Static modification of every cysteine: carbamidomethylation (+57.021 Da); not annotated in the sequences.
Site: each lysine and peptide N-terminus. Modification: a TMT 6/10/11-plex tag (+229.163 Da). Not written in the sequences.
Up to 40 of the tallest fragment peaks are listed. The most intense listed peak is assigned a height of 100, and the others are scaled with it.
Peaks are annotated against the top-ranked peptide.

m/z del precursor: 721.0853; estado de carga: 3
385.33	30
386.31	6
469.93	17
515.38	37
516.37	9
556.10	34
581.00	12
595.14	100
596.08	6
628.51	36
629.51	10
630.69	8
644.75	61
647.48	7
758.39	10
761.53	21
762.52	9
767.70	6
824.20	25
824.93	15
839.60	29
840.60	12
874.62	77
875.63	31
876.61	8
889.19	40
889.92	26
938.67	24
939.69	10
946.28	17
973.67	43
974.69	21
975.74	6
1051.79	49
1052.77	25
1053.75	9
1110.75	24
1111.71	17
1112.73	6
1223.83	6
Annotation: 385.33 = y3, 386.31 = y3 isotope, 469.93 = b7++, 515.38 = b3, 516.37 = b3 isotope, 556.10 = y9++, 595.14 = b9++, 628.51 = b4, 629.51 = b4 isotope, 644.75 = b10++, 647.48 = y5, 758.39 = b12++, 761.53 = y6, 762.52 = y6 isotope, 767.70 = y13++, 824.20 = y14++, 839.60 = b6, 840.60 = b6 isotope, 874.62 = y7, 875.63 = y7 isotope, 889.19 = b14++, 938.67 = b7, 939.69 = b7 isotope, 973.67 = y8, 974.69 = y8 isotope, 1051.79 = b8, 1052.77 = b8 isotope, 1110.75 = y9, 1111.71 = y9 isotope, 1223.83 = y10
Ranked matches:
1. GLDIPNVLHVINFDLPR, 0.99
PTMs: only the fixed ones
Chemical formula: C97[13C]4H162N25[15N]O26
Calculated mass: 2160.2258 Da
Intensity explained: 88%
Stretches of unproven order: G1-D3, P5-N6, F13-D14, L15-R17

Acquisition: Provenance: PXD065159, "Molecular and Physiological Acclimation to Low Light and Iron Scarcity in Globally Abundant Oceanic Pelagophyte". Derived from Pelagomonas calceolata. Proteins were digested with trypsin. Setup: LTQ Orbitrap Velos, CID. Fragment masses are of low resolution, good to about 0.5 m/z.